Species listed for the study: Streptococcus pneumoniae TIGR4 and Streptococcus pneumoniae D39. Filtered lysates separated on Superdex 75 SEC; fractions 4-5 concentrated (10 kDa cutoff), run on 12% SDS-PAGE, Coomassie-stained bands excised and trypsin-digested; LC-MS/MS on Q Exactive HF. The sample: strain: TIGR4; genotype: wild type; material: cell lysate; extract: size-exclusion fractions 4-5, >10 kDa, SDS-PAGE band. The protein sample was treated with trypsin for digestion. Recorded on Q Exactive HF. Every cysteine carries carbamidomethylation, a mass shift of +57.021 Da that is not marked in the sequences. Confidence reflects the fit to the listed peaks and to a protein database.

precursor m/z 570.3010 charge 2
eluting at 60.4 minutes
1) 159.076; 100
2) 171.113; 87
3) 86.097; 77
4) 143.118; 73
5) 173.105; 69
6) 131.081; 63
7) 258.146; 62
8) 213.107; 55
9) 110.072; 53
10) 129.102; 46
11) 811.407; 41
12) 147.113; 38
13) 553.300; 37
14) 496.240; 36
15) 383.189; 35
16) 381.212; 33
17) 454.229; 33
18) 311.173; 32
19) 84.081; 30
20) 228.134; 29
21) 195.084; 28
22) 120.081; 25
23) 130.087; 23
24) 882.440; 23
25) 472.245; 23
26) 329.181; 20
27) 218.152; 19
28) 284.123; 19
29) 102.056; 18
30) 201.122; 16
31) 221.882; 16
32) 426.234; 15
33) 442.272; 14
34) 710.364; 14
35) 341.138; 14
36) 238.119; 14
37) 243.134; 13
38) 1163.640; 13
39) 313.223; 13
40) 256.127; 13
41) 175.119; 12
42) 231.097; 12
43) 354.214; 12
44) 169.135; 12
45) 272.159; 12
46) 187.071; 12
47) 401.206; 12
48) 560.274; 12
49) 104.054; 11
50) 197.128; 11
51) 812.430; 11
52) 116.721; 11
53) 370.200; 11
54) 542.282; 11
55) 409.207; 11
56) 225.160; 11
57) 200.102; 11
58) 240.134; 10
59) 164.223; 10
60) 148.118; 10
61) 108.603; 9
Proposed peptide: SAVATTIDSFK [high, 99%]
Mass error: +0.4 ppm
Cleavages seen: 7 of 10
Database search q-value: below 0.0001
From protein: Protein DltD (dltD, A0A0H2ZNR2)
Peak annotations:
imm(K-NH3) 84.081
imm(L/I) 86.097
imm(F) 120.081
y1-H2O 129.102
y1-NH3 130.087
a2 131.081
y1 147.113
y1 iso1 148.118
b2 159.076
b3-H2O 240.134
b3 258.146
int VAT 272.159
b4-H2O 311.173
b4 329.181
y3 381.212
y4 496.240
y6 710.364
y7 811.407
y8 882.440